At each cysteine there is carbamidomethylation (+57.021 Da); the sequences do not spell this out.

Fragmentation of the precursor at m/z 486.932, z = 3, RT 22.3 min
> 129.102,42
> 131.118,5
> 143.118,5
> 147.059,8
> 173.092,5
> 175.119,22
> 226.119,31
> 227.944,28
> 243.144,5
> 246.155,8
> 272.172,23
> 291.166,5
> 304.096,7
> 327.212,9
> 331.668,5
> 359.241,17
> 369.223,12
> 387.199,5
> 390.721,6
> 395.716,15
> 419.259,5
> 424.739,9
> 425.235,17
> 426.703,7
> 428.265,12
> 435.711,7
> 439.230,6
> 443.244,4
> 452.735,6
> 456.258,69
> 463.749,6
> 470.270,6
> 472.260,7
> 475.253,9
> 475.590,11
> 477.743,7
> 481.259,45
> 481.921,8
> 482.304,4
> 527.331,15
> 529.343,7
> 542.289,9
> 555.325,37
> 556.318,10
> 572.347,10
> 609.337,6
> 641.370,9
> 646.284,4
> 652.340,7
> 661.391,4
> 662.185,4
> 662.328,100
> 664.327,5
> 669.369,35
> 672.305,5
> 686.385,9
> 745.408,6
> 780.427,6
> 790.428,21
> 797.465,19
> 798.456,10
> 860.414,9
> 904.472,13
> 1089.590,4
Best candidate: RGLEVNKCE[Methyl]IAR
Assignment confidence: good, 90%
Molecular formula: C60H107N21O19S | Share of listed intensity explained: 57% | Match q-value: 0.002
Ion assignments: [(175.119, "y_1"), (243.144, "y_4-NH3²⁺"), (246.155, "y_2"), (304.096, "int. CE[Methyl]"), (327.212, "b_3"), (331.668, "y_5²⁺"), (359.241, "y_3"), (387.199, "y_6-NH3²⁺"), (390.721, "b_7-NH3²⁺"), (395.716, "y_6²⁺"), (428.265, "a_4"), (439.230, "b_4-NH3"), (452.735, "y_7²⁺"), (456.258, "b_4"), (481.259, "p-NH3³⁺"), (527.331, "a_5"), (555.325, "b_5"), (641.370, "a_6"), (652.340, "b_6-NH3"), (662.328, "y_5"), (669.369, "b_6"), (780.427, "b_7-NH3"), (790.428, "y_6"), (797.465, "b_7"), (904.472, "y_7")]

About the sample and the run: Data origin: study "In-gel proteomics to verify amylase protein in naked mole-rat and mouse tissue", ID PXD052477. Species listed for the study: Mus musculus and Heterocephalus glaber. The sample: extract: in-gel tryptic digest. The digest was prepared with trypsin. The instrument was Orbitrap Exploris 480, and the fragmentation method was HCD.